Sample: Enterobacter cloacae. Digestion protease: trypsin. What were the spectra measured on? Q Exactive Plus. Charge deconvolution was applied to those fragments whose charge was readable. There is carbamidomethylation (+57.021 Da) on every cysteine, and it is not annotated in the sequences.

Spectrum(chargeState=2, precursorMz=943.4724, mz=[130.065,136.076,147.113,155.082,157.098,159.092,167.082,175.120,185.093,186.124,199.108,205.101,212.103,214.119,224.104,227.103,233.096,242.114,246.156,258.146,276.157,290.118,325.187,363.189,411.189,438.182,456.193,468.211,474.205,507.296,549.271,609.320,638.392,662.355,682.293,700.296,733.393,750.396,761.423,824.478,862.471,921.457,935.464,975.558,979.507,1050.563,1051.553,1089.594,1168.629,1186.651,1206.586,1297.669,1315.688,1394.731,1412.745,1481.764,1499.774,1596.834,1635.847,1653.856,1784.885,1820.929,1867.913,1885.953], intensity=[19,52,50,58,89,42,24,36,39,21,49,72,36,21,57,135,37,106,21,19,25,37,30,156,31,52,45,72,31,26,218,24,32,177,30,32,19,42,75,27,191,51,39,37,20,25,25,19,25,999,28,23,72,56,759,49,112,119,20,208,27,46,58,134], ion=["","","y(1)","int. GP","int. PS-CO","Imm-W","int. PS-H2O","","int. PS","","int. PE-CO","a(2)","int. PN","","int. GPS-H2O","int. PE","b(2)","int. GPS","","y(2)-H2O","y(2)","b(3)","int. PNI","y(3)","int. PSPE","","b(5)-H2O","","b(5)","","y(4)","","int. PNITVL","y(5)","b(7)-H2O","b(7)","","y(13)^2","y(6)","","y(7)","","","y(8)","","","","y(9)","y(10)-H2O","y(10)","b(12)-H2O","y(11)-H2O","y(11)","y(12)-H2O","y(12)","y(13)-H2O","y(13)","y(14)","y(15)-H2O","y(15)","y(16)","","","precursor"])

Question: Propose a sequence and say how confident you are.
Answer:
  TMGPSPEPNITVLWSEK (confidence 99%)

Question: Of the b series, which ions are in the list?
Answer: b2, b3, b5 and b7.

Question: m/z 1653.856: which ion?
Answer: m/z 1653.856 = y(15); the last 15 residues (GPSPEPNITVLWSEK), charge 1+.

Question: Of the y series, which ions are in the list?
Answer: y1, y2, y3, y4, y5, y6, y7, y8, y9, y10, y11, y12, y13, y14, y15 and y16.